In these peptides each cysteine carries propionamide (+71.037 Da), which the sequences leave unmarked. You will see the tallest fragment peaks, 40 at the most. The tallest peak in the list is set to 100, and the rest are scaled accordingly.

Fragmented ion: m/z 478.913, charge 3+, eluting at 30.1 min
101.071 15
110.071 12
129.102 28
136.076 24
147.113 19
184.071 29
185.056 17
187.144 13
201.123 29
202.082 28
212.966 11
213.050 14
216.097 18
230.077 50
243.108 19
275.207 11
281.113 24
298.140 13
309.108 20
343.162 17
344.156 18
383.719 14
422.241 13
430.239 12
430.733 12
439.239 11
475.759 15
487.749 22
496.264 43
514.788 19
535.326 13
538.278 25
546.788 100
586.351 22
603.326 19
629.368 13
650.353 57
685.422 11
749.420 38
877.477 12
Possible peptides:
* NDITNQVDLM[Oxidation]KK [99%]
Modified residues: oxidation on M10; Chemical formula: C59H103N17O22S; Monoisotopic mass: 1433.7184 Da; Cleavages seen: 10 of 11; Observed mass: 1433.717 Da
Fragment annotation: 101.07 -> immonium Q, 129.10 -> y1-H2O, 147.11 -> y1, 202.08 -> a2, 213.05 -> b2-NH3, 216.10 -> internal TN, 230.08 -> b2, 243.11 -> internal NQ, 275.21 -> y2, 343.16 -> b3, 344.16 -> internal TNQ, 422.24 -> y3, 430.24 -> y7-H2O^2, 430.73 -> y7-NH3^2, 439.24 -> y7^2, 487.75 -> y8-NH3^2, 496.26 -> y8^2, 514.79 -> y9-CH4SO^2, 535.33 -> y4, 538.28 -> y9-NH3^2, 546.79 -> y9^2, 586.35 -> y5-CH4SO, 603.33 -> y10^2, 650.35 -> y5, 685.42 -> y6-CH4SO, 749.42 -> y6, 877.48 -> y7

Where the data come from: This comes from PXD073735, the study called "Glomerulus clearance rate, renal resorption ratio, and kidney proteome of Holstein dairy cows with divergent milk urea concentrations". The biological material was derived from Bos taurus. Conditions of this sample: strain: German Holstein; material: kidney cortex and medulla; medium: total mixed ration, 15% crude protein. Digestion enzyme: trypsin. Spectrometer: Q Exactive HF.